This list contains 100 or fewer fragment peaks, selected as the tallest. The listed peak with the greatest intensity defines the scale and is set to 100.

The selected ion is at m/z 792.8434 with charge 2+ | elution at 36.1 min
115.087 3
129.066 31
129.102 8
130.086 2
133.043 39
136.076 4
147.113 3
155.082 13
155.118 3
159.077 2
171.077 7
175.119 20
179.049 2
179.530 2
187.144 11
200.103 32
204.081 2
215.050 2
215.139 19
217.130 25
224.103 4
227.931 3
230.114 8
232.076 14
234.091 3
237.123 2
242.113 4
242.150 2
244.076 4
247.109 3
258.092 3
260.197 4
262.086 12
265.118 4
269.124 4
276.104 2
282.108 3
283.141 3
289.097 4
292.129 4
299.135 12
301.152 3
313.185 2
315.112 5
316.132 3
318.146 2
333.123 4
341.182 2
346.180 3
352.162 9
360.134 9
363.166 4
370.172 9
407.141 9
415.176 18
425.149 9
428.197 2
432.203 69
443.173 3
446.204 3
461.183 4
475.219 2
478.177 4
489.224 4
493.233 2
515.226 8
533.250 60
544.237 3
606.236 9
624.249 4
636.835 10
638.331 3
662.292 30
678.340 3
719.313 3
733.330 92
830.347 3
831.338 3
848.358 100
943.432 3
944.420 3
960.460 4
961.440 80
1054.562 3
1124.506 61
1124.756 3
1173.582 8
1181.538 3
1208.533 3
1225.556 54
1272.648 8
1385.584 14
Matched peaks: 175.12 (y1), 432.20 (y3), 533.25 (y4), 662.29 (y5), 733.33 (y6), 848.36 (y7), 961.44 (y8), 1124.51 (y9), 1225.56 (y10), 1385.58 (y11), 129.07 (b2), 200.10 (b3), 360.13 (b4), 461.18 (b5), 624.25 (b6), 415.18 (y3-NH3), 830.35 (y7-H2O), 831.34 (y7-NH3), 943.43 (y8-H2O), 944.42 (y8-NH3), 1208.53 (y10-NH3), 443.17 (b5-H2O), 606.24 (b6-H2O), 719.31 (b7-H2O), 204.08 (int. AC(+57.02)-CO), 232.08 (int. AC(+57.02)), 234.09 (int. C(+57.02)T-CO), 237.12 (int. TY-CO), 244.08 (int. C(+57.02)T-H2O), 247.11 (int. TY-H2O), 258.09 (int. PC(+57.02)), 262.09 (int. C(+57.02)T), 265.12 (int. TY), 315.11 (int. AC(+57.02)T-H2O), 333.12 (int. AC(+57.02)T), 407.14 (int. C(+57.02)TY-H2O), 425.15 (int. C(+57.02)TY), 493.23 (int. TYLN(+0.98)), 133.04 (immonium C(cam)), 136.08 (immonium Y)
What it could be:
  GAAC(+57.02)TYLN(+0.98)AETPC(+57.02)R [very high, 99%]
Mass error: +0.9 ppm | Explained intensity: 76% | Bonds covered: 11 of 13 | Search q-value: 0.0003 | From protein: Lipoprotein (MXAN_5297, Q1D1M5) | Residues: 220-233 | Neutral mass: 1583.672 Da | Residues whose order the peaks leave open: G1-A2, P12-C13

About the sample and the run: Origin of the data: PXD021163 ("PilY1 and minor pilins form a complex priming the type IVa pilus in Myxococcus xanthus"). Organism: Myxococcus xanthus DK 1622. Recorded for this sample: strain: DK1622 derivative. The proteins had been digested by trypsin. Instrument | Q Exactive.